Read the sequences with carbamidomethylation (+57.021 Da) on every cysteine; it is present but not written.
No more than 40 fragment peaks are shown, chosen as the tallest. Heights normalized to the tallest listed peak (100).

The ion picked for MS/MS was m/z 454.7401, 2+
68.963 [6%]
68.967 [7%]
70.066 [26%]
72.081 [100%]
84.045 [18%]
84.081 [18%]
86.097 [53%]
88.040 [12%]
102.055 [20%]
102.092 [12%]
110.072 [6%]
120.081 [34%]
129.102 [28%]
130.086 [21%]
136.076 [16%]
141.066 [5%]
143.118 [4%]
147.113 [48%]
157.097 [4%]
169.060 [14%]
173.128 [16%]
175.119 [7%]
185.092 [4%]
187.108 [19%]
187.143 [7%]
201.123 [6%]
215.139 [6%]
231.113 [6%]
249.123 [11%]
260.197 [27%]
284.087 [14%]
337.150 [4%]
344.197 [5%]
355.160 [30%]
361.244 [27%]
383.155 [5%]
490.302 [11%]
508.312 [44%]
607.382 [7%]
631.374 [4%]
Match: EGDVFTLK, 98%
Mods: none
Share of listed intensity explained: 75%
Precursor neutral mass: 907.466 Da
Order not shown by the fragments: E1-D3
Matched peaks: 72.08 imm(V), 84.05 imm(E-H2O), 84.08 imm(K-NH3), 86.10 imm(L/I), 88.04 imm(D), 102.06 a(1), 120.08 imm(F), 129.10 y(1)-H2O, 130.09 y(1)-NH3, 147.11 y(1), 169.06 b(2)-H2O, 187.14 int(TL-CO), 215.14 int(TL), 231.11 int(FT-H2O), 249.12 int(FT), 260.20 y(2), 284.09 b(3)-H2O, 361.24 y(3), 383.16 b(4)-H2O, 490.30 y(4)-H2O, 508.31 y(4), 607.38 y(5)

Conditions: Sample: Danio rerio. TCA precipitation, PreOmics iST tryptic digestion, C18 nanoLC (180 min gradient), Q Exactive Plus DDA top10 positive mode, label-free spectral counts. The sample: material: whole brain homogenate. Protein cleavage by trypsin.